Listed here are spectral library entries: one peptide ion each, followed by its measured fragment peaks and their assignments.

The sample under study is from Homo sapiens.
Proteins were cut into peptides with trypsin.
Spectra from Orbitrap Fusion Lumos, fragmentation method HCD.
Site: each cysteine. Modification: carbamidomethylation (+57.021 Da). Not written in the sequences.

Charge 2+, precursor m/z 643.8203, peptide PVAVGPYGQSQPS
120.080/16
129.102/52
136.076/24 imm Y
143.117/9
147.113/15
175.119/24
186.086/7
187.144/31
197.128/8 b2
199.180/6
201.123/6
203.102/100 y2
215.138/9
228.133/6 int. AVG
268.164/11 b3
279.159/10
339.240/8 a4
367.234/7 b4
381.214/7
398.238/8
497.307/7
557.310/9
560.289/20
612.299/11
620.296/22
626.392/19
634.319/7
634.843/6
635.332/7
684.374/7 b7
712.352/14
733.377/13
758.411/9
776.877/9
858.403/37
869.444/11 b9
926.428/7
1066.528/7 b11-18
1084.546/17 b11
1159.495/6
Confidence in the match: 99%